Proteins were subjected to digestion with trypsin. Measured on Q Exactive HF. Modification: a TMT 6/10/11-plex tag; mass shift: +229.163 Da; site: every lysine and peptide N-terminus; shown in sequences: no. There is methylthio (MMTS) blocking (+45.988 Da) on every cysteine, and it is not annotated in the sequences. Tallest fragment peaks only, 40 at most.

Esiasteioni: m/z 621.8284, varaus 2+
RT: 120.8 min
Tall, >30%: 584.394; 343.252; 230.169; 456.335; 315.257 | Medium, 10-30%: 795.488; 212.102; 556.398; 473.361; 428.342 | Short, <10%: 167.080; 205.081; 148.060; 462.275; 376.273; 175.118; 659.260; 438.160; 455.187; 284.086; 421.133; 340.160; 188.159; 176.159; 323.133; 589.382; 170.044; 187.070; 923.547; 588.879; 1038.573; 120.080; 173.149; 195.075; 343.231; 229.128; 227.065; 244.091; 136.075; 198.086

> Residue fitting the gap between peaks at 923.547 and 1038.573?
Subtraction gives 115.026, which matches the residue mass of aspartate (D) (115.027).

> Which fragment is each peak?
148.060 = y1, 187.070 = y2-H2O, 205.081 = y2, 212.102 = internal PN, 230.169 = intact tag, 244.091 = internal QD, 315.257 = a1, 340.160 = internal QPN, 343.252 = b1, 428.342 = a2, 455.187 = internal PNQD, 456.335 = b2, 556.398 = a3, 584.394 = b3, 659.260 = y6, 795.488 = b5, 923.547 = b6, 1038.573 = b7

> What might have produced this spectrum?
LIQPNQDGE (99%)

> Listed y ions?
y1, y2 and y6.

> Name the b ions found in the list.
b1, b2, b3, b5, b6 and b7.